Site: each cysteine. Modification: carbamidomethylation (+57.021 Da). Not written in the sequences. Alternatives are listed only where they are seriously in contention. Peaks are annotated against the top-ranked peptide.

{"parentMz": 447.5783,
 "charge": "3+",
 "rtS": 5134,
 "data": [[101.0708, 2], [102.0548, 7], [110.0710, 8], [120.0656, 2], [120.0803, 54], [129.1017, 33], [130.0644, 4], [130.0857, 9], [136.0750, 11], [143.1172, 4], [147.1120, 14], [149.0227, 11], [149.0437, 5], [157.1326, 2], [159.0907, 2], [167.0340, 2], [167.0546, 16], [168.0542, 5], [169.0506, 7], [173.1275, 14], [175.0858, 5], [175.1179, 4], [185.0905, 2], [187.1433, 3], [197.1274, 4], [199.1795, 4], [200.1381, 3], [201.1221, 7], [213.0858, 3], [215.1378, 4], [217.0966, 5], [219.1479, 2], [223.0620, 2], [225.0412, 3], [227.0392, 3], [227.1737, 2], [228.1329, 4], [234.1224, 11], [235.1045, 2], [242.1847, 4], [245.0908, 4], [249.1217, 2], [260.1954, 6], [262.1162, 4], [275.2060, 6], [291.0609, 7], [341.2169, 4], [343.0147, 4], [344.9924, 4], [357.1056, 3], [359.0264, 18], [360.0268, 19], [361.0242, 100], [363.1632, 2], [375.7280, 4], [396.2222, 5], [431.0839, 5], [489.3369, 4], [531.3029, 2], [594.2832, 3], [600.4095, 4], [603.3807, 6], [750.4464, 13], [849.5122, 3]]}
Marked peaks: imm(E) 102.0548, imm(F) 120.0803, y1-H2O 129.1017, y1-NH3 130.0857, y1 147.1120, a2 234.1224, b2-NH3 245.0908, b2 262.1162, y2 275.2060, a3 363.1632, y6²⁺ 375.7280, y4 489.3369, y9-H2O²⁺ 531.3029, y5 603.3807, y6 750.4464, y7 849.5122
Top hit: NFETVFNTLKK, 0.99
PTMs: none
Formula: C62H97N15O18
Error: -0.4 ppm
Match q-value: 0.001
Precursor neutral mass: 1339.713 Da

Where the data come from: Proteolytic enzyme: trypsin. These are HCD spectra acquired on Q Exactive Plus.